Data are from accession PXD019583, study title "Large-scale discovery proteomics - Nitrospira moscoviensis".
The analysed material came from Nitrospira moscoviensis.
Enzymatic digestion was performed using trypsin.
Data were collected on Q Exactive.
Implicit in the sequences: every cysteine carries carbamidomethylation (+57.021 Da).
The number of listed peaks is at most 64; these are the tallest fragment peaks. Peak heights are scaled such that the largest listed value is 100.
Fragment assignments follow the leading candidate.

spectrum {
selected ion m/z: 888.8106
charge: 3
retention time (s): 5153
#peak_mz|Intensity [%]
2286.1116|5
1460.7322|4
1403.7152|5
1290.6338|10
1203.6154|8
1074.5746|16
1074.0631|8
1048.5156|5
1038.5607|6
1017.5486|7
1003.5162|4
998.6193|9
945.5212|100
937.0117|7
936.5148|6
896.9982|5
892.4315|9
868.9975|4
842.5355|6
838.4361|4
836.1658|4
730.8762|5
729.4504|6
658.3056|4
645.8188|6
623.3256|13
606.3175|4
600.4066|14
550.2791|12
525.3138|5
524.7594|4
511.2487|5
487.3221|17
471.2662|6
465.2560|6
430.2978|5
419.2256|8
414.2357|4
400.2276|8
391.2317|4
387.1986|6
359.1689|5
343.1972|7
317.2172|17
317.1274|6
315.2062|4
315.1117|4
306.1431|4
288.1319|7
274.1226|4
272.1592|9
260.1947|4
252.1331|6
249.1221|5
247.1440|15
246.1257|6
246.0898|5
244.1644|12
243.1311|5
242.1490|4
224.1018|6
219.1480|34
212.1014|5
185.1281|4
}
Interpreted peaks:
  260.1947 y2
  317.2172 y3
  430.2978 y4
  487.3221 y5
  244.1644 y5++
  600.4066 y6
  729.4504 y7
  842.5355 y8
  998.6193 y10
  896.9982 y19++
  945.5212 y20++
  1038.5607 y22++
  1074.0631 y23++
  247.1440 b2
  936.5148 y20-H2O++
  937.0117 y20-NH3++
  387.1986 b4-H2O
  219.1480 a2
  185.1281 internal LA
  212.1014 internal GPG
  242.1490 internal GLA
  243.1311 internal IE
  249.1221 internal FT
  252.1331 internal PGP
  272.1592 internal TGL
  288.1319 internal FTG-H2O
  306.1431 internal FTG
  343.1972 internal TGLA
  419.2256 internal FTGL
  465.2560 internal PGPGR
Peptide: VFTGLAADPGPGRPAGSDGVIEIGLGLK [0.90]
PTMs: none; Calculated mass: 2663.4283 Da; Error: -6.9 ppm; Intensity explained: 63%; Backbone bonds with an ion: 13 of 27; Protein's organism: Nitrospira moscoviensis; Order taken from the database: V1-F2, T3-L5, A7-D8, G10-D18, G19-V20, L27-K28